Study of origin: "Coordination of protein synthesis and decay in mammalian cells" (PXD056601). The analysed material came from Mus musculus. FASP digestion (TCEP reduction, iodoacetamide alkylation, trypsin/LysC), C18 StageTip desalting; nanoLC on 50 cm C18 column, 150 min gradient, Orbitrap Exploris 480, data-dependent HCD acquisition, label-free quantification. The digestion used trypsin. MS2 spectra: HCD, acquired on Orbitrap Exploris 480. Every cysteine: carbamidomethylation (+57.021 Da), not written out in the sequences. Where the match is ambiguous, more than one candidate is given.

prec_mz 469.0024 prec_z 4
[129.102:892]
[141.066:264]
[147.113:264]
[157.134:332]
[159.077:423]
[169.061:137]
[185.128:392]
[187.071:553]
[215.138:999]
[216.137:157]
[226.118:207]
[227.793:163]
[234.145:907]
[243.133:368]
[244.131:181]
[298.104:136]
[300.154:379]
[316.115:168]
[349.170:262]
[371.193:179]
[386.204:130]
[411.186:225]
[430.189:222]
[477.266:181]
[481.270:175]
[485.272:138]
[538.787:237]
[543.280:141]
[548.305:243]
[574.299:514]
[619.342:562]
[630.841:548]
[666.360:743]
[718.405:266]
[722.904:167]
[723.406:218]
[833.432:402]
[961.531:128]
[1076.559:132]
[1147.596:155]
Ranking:
#1 LEGELALADKDVAAKDSK, probability 99%
Mods: none | Formula: C80H137N21O30 | Bonds covered: 16 of 17 | Protein match: AHNAK nucleoprotein 2 (Ahnak2, A0A7N9VR94) | Measured neutral mass: 1871.980 Da | Stretches of unproven order: L1-E2
Peaks accounted for:
129.102	y1-18
147.113	y1
157.134	internal LA-28
159.077	internal EG-28
169.061	internal EG-18
185.128	internal LA
187.071	internal EG
215.138	a2
216.137	y2-18
234.145	y2
243.133	b2
244.131	internal DK
298.104	internal EGE-18
300.154	b3
316.115	internal EGE
349.170	y3
371.193	internal GELA
386.204	internal AAKD
411.186	b4-18
477.266	y4
481.270	y9^2
538.787	y10^2
548.305	y5
574.299	y11^2
619.342	y6
630.841	y12^2
666.360	y13^2
718.405	y7
722.904	y14^2
723.406	y14^2 isotope
833.432	y8
961.531	y9
1076.559	y10
1147.596	y11